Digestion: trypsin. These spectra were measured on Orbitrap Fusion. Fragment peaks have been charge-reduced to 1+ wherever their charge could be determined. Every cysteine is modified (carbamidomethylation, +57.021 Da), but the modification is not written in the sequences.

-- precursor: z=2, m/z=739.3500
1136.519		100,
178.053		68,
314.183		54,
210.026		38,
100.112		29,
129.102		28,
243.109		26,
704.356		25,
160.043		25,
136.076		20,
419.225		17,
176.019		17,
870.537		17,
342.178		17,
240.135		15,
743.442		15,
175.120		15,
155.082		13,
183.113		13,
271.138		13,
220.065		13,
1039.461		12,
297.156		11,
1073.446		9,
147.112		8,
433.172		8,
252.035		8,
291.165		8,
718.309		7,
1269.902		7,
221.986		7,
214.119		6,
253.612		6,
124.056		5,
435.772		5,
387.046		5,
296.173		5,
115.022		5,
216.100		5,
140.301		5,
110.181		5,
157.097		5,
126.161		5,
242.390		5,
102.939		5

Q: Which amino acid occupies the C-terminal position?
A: Lysine [K].

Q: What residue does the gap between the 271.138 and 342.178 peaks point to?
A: The residue mass of alanine (A) is 71.037, which matches the gap of 71.040.

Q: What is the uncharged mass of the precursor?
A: 1476.685 Da, which is the difference m/z − 1.00728 multiplied by 2.

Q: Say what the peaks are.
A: 147.11 (y1 +K) | 291.17 (y3 +SG) | 419.23 (y5 +GA) | 704.36 (y8 +GLD) | 1039.46 (y11 +GYD) | 1136.52 (y12 +P) | 214.12 (b3 +GGV) | 271.14 (b4 +G) | 342.18 (b5 +A) | 129.10 (y1-H2O) | 314.18 (a5) | 433.17 (int. PGYD) | 136.08 (imm(Y))

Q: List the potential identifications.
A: GGVGAPGYDGLDGASGK (0.99)

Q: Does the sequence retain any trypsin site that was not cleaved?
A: Zero.

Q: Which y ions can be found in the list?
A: y1, y3, y5, y8, y11 and y12.